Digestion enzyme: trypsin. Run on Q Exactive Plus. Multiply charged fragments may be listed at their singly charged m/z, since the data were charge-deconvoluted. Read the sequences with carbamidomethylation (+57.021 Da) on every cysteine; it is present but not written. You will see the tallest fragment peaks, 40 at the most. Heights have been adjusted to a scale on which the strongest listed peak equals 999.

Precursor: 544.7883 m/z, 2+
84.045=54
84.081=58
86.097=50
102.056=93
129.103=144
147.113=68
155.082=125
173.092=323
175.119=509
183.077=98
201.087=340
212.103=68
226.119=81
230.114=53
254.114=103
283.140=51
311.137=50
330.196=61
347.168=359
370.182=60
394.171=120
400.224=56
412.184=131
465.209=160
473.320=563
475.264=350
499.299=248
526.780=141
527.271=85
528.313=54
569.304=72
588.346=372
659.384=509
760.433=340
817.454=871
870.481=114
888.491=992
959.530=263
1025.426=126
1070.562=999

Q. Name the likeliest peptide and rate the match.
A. EAAGTALKGDR
Certainty: 99%
Other possibilities: none

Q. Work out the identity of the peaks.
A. 84.045 imm. E-H2O; 84.081 imm. K-NH3; 86.097 imm. L/I; 102.056 a1; 173.092 a2; 175.119 y1; 183.077 b2-H2O; 201.087 b2; 212.103 internal AGT-H2O; 230.114 internal AGT; 254.114 b3-H2O; 311.137 b4-H2O; 330.196 y6 2+; 347.168 y3; 400.224 b9 2+; 412.184 b5-H2O; 475.264 y4; 588.346 y5; 659.384 y6; 760.433 y7; 817.454 y8; 870.481 y9-H2O; 888.491 y9; 959.530 y10

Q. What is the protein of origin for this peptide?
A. Delta-aminolevulinic acid dehydratase (DP202_14035, A0A330GHC8), residues 206 to 216 (shared; other genes: 7).

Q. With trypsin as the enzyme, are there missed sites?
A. It contains 1, located after K8.